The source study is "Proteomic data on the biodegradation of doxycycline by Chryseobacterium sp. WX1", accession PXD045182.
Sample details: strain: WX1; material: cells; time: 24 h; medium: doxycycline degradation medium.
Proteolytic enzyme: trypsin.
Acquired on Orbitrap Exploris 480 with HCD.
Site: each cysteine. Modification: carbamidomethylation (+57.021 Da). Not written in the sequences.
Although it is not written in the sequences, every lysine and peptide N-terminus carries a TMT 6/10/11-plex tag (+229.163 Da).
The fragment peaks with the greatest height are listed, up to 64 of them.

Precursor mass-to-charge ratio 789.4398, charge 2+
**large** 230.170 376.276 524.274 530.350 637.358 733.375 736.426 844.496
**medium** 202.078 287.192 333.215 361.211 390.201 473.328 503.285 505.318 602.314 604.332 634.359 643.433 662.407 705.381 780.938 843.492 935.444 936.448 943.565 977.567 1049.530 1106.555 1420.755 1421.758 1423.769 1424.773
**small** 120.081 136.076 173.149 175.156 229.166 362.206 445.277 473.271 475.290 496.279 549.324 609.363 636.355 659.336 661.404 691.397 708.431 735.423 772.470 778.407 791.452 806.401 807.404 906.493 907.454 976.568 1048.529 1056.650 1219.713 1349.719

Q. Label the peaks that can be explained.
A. 376.28 = y1 | 473.33 = y2 | 530.35 = y3 | 643.43 = y4 | 772.47 = y5 | 976.57 = y7 | 287.19 = b1 | 473.27 = b2 | 602.31 = b3 | 659.34 = b4 | 806.40 = b5 | 935.44 = b6 | 1048.53 = b7 | 445.28 = a2 | 778.41 = a5 | 907.45 = a6 | 120.08 = imm(F) | 230.17 = cleaved tag | 936.45 = b6 13C

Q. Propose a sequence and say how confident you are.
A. GWEGFEIGPK
Confidence: firm

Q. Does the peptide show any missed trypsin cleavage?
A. Missed cleavages: none.

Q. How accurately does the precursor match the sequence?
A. Calc. m/z 789.4400, error -0.3 ppm.

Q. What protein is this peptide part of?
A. Cyclohex-1-ene-1-carbonyl-CoA dehydrogenase (AOB46_04740, A0A0N0IXF9, Chryseobacterium indologenes), residues 189 to 198; number of other genes with the same peptide: 5.

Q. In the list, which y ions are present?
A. y1, y2, y3, y4, y5 and y7.